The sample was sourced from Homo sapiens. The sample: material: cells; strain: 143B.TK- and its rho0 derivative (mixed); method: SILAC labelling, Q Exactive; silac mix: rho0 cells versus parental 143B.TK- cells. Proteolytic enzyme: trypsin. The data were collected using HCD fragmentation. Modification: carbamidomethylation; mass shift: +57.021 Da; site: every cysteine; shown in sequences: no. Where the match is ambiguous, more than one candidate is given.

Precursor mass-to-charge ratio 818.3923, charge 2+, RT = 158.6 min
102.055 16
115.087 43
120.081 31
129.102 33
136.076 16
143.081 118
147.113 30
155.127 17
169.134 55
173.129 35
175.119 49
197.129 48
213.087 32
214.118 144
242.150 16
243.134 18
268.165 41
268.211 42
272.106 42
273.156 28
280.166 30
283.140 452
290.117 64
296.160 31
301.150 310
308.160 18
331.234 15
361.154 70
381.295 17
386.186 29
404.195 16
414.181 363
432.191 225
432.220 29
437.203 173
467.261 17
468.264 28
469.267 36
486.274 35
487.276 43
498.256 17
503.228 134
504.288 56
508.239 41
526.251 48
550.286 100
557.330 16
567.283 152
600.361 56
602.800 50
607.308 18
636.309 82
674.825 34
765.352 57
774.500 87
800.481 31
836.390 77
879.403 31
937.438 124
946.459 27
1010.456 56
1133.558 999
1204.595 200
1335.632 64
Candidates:
  [+43.0058]-VASMAPVTAEGFQER, firm
Modified residues: carbamylation on the N-terminus
Theoretical neutral mass: 1634.7723 Da
Precursor error: -1.3 ppm
Bonds covered: 11 of 14
Organism: Homo sapiens
Measured neutral mass: 1634.770 Da
Fragment ions:
* 102.055 = Imm-E
* 115.087 = a1
* 120.081 = Imm-F
* 143.081 = b1
* 169.134 = internal-PV-CO
* 175.119 = y1
* 197.129 = internal-PV
* 214.118 = b2
* 268.165 = internal-APV
* 272.106 = internal-ASM-H2O
* 273.156 = a3
* 283.140 = b3-H2O
* 290.117 = internal-ASM
* 301.150 = b3
* 361.154 = internal-ASMA
* 404.195 = a4
* 414.181 = b4-H2O
* 432.191 = b4
* 432.220 = y3
* 498.256 = internal-PVTAE
* 503.228 = b5
* 567.283 = y10^2
* 602.800 = y11^2
* 636.309 = y5
* 765.352 = y6
* 836.390 = y7
* 937.438 = y8
* 1133.558 = y10
* 1204.595 = y11
* 1335.632 = y12